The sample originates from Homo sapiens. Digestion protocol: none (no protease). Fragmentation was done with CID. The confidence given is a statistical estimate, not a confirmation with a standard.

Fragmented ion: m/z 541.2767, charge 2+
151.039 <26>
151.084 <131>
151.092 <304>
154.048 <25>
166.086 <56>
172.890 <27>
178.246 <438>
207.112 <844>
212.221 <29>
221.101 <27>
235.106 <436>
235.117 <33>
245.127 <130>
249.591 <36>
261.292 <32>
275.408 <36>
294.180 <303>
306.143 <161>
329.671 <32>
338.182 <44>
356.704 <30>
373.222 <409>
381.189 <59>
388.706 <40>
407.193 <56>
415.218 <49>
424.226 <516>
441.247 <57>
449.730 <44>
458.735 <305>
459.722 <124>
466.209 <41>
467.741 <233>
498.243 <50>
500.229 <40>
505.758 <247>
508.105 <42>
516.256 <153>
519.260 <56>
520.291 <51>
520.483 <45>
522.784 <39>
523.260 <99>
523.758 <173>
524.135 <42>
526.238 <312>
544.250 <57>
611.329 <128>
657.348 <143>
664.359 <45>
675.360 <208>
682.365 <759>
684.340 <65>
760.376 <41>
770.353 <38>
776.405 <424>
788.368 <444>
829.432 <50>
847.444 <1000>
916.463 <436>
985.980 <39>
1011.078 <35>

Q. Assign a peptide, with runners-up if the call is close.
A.
1. AYATHPFKF [confident]

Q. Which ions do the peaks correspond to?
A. 166.086: y1, 294.180: y2, 441.247: y3, 675.360: y5, 338.182: y5^2, 776.405: y6, 388.706: y6^2, 847.444: y7, 424.226: y7^2, 505.758: y8^2, 235.106: b2, 306.143: b3, 407.193: b4, 544.250: b5, 788.368: b7, 916.463: b8, 458.735: b8^2, 520.291: y4-18, 329.671: y5-17^2, 829.432: y7-18, 415.218: y7-18^2, 526.238: b5-18, 770.353: b7-18, 449.730: b8-18^2, 207.112: a2, 516.256: a5, 760.376: a7, 235.117: internal HP, 245.127: internal PF, 373.222: internal PFK